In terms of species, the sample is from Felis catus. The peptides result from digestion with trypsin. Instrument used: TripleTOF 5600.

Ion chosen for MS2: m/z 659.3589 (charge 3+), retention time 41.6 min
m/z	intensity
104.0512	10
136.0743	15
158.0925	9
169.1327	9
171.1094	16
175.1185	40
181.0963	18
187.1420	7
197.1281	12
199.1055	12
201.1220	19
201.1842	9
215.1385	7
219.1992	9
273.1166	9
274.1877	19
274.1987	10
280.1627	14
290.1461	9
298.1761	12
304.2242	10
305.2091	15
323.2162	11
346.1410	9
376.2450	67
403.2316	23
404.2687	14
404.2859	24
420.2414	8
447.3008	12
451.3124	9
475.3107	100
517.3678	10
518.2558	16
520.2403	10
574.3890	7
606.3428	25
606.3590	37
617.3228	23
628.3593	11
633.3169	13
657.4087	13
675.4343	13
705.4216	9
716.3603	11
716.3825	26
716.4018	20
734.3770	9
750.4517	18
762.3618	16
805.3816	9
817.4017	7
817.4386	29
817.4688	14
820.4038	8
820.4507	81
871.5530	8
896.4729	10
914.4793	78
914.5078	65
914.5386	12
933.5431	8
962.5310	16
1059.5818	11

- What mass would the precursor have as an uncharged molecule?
  Neutral mass = 3 × (m/z − 1.00728) = 1975.055 Da.

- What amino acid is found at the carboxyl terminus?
  Arginine (R).

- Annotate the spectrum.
  b_2 = 475.3107; b_5 = 820.4507; b_1 = 376.2450; y_8 = 914.5078; y_1 = 175.1185; b_3 = 606.3590; y_7 = 817.4386; y_5 = 617.3228; y_3 = 403.2316; y_6 = 716.4018; y_2 = 274.1877; TV internal = 201.1220; PT-H2O internal = 181.0963; y_4 = 518.2558; whole tag = 305.2091; PTV-H2O internal = 280.1627; PTV internal = 298.1761; PT internal = 199.1055; immonium M = 104.0512; y_8-H2O = 896.4729; y_1-NH3 = 158.0925; b_4 = 705.4216; MVD internal = 346.1410; b_6 = 933.5431

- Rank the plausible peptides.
  (+304.21)-AVMVDLEPTVVDEVR
Confidence: firm, 99%
Probably co-isolated: (+304.21)-VLGTPVETIELTEDR (3+), giving y_2 = 290.1461; b_2 = 517.3678; b_3 = 574.3890; y_5 = 633.3169; b_4 = 675.4343; y_6 = 762.3618; b_6 = 871.5530